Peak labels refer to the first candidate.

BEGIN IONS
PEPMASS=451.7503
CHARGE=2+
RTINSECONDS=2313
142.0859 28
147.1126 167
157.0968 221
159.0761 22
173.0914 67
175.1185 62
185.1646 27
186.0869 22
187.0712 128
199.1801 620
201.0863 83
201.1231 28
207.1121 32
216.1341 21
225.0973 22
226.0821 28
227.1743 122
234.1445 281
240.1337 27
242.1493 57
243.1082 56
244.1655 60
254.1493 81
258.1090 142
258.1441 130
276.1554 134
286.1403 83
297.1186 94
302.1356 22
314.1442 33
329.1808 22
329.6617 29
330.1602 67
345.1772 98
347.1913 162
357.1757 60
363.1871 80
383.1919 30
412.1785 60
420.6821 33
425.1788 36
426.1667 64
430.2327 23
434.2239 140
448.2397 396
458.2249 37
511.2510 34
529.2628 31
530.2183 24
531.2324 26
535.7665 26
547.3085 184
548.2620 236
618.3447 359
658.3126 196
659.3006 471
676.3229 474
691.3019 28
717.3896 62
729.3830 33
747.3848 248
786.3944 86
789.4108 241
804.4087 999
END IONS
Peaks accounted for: y1 147.1126, internal AE-CO 173.0914, internal NA 186.0869, a2 199.1801, internal AE 201.0863, y2-H2O 216.1341, b2 227.1743, y2 234.1445, internal LQ 242.1493, internal QN 243.1082, internal QNA 314.1442, y6-H2O^2 329.6617, y3-H2O 345.1772, y3 363.1871, y4 434.2239, y5 548.2620, y6-H2O 658.3126, y6-NH3 659.3006, y6 676.3229, y7 789.4108
Hits:
1. LLQNAESK [0.99]
Modified residues: none
Mass error: -0.9 ppm
Backbone bonds with an ion: 7 of 7
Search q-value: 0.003
From protein: Uncharacterized protein (B9G79_15745, A0A1Z3NBU3)
Species: Bdellovibrio bacteriovorus
Termini: one end was not made by the enzyme

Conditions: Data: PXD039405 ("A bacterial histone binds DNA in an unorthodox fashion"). Sample conditions: organism: Bdellovibrio bacteriovorus; material: cells; extract: whole cell extract; method: Q Exactive, HCD, 120 min gradient. Proteolysis: trypsin. The spectra were recorded with HCD fragmentation.